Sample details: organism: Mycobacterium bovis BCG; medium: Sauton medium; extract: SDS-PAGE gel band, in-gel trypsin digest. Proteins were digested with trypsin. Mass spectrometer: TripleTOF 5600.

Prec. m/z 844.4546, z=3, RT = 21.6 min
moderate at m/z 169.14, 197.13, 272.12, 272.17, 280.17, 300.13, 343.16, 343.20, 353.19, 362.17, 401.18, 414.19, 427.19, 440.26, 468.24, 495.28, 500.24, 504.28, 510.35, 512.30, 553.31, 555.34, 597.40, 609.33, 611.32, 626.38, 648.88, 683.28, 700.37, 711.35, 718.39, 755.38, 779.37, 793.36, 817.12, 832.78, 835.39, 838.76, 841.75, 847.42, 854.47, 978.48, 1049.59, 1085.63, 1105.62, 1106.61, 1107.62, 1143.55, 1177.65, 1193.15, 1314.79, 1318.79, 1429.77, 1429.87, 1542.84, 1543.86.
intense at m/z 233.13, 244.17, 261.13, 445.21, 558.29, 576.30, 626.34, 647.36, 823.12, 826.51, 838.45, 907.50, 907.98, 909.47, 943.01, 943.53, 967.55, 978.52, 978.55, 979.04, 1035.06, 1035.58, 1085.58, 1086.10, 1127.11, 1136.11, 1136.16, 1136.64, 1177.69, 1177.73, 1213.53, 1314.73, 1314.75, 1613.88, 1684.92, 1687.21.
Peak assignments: 244.17 -> y2, 626.38 -> y5, 755.38 -> y6, 854.47 -> y7, 967.55 -> y8, 1177.69 -> y10, 1314.75 -> y11, 1429.77 -> y12, 1542.84 -> y13, 1613.88 -> y14, 1684.92 -> y15, 907.50 -> y16^2+, 943.01 -> y17^2+, 978.52 -> y18^2+, 1035.06 -> y19^2+, 1085.58 -> y20^2+, 1136.11 -> y21^2+, 261.13 -> b2, 362.17 -> b3, 576.30 -> b5, 647.36 -> b6, 718.39 -> b7, 847.42 -> b8, 1193.15 -> b22^2+, 609.33 -> y5-17, 648.88 -> y11-18^2+, 1127.11 -> y21-18^2+, 197.13 -> b2-64, 445.21 -> b4-18, 512.30 -> b5-64, 558.29 -> b5-18, 700.37 -> b7-18, 233.13 -> a2, 823.12 -> p-64^3+, 838.45 -> p-18^3+, 838.76 -> p-17^3+, 272.12 -> internal AAE, 343.16 -> internal AAEA, 1035.58 -> y19^2+ 13C, 1086.10 -> y20^2+ 13C, 1543.86 -> y13 13C
Peptide candidates:
- M(+15.99)LTTLAAEAALDHPLLVERPEPK, very strong, 99%
Molecular formula: C112H187N29O35S | Monoisotopic mass: 2530.3465 Da | Intensity explained: 58% | Bond coverage: 18 of 22 | Measured neutral mass: 2530.342 Da | Order not fixed by the main ion series: M1-L2, P14-L15, R19-E21